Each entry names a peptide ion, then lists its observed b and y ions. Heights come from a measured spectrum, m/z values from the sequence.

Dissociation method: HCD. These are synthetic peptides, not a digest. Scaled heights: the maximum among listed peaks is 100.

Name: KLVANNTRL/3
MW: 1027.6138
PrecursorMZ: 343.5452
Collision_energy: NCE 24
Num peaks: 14
132.1019 13 y1
195.1290 3 y3++
206.6496 3 b4++
242.1863 21 b2
252.1505 2 y4++
288.2030 31 y2
341.2547 100 b3
389.2507 77 y3
412.2918 70 b4
449.2669 3 b8++
503.2936 63 y4
526.3348 25 b5
617.3365 9 y5
640.3777 2 b6

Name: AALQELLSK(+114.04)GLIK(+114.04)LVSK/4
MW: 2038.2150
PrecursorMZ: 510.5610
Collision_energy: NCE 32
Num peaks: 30
143.0815 40 b2
147.1128 18 y1
234.1448 73 y2
256.1656 14 b3
333.2133 34 y3
344.7213 10 y5++
384.2242 14 b4
401.2633 14 y6++
434.2697 4 y10+++
446.2973 44 y4
457.8053 5 y7++
486.3160 4 y8++
513.2667 49 b5
595.3595 12 y14+++
607.3850 35 y9++
626.3508 27 b6
633.0542 9 y15+++
650.9010 100 y10++
688.4352 69 y5
707.4431 53 y11++
739.4349 8 b7
763.9850 19 y12++
801.5193 46 y6
828.5063 36 y13++
892.5356 12 y14++
914.6033 12 y7
971.6248 60 y8
1125.6262 3 b10
1213.7627 4 y9
1300.7947 6 y10

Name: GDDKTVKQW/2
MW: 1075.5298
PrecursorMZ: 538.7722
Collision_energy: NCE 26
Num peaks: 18
173.0557 5 b2
205.0972 32 y1
288.0826 4 b3
333.1557 22 y2
395.2345 16 y6++
416.1776 10 b4
436.7273 40 b8++
452.7480 100 y7++
461.2507 19 y3
510.2614 4 y8++
517.2253 10 b5
560.3191 12 y4
616.2937 26 b6
661.3668 28 y5
744.3887 28 b7
789.4617 3 y6
872.4472 20 b8
904.4887 3 y7

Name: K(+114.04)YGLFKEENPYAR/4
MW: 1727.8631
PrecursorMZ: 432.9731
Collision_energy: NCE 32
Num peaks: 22
136.0744 74 imm. Y
175.1190 27 y1
203.6079 2 b2++
246.1561 62 y2
253.6397 67 y4++
406.2085 15 b2
409.2194 83 y3
463.2299 22 b3
490.7636 4 b7++
503.7513 7 y8++
506.2722 100 y4
555.2849 7 b8++
576.3140 11 b4
577.2855 6 y9++
612.3064 7 b9++
620.3151 9 y5
662.3383 7 y11++
723.3824 11 b5
749.3577 9 y6
878.4003 19 y7
1006.4952 4 y8
1109.5626 2 b8

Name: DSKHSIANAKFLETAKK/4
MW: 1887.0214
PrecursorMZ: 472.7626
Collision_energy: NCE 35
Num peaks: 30
147.1128 100 y1
203.0663 7 b2
224.1499 2 y4++
234.6137 8 b4++
275.2078 30 y2
278.1297 13 b5++
334.6718 7 b6++
345.2133 3 y6++
346.2449 10 y3
370.1903 4 b7++
400.5438 3 b11+++
418.7475 5 y7++
427.2118 5 b8++
438.2385 5 b12+++
447.2926 25 y4
462.7303 5 b9++
482.7949 8 y8++
518.3135 8 y9++
519.9631 9 y14+++
526.7778 10 b10++
555.2521 18 b5
575.3350 14 y10++
576.3351 34 y5
610.8535 35 y11++
656.8541 4 b12++
689.4192 16 y6
710.9116 7 y13++
739.3734 7 b7
836.4876 17 y7
924.4534 3 b9

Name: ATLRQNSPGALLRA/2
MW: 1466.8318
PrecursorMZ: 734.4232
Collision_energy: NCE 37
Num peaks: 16
173.0921 15 b2
246.1561 9 y2
442.2773 16 b4
498.7647 14 b10++
591.8387 7 y11++
684.3787 9 b6
689.8993 17 b13++
697.4355 32 y7
698.9046 100 y13++
771.4108 14 b7
784.4676 20 y8
898.5105 19 y9
925.4850 7 b9
996.5221 27 b10
1026.5691 23 y10
1109.6062 21 b11

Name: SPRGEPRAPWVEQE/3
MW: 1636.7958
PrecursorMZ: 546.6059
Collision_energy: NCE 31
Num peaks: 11
148.0604 23 y1
276.1190 9 y2
390.7092 4 b7++
405.1616 2 y3
426.2278 3 b8++
474.7541 1 b9++
527.2573 10 b5
567.7938 47 b10++
617.3280 91 b11++
681.8493 100 b12++
745.8786 30 b13++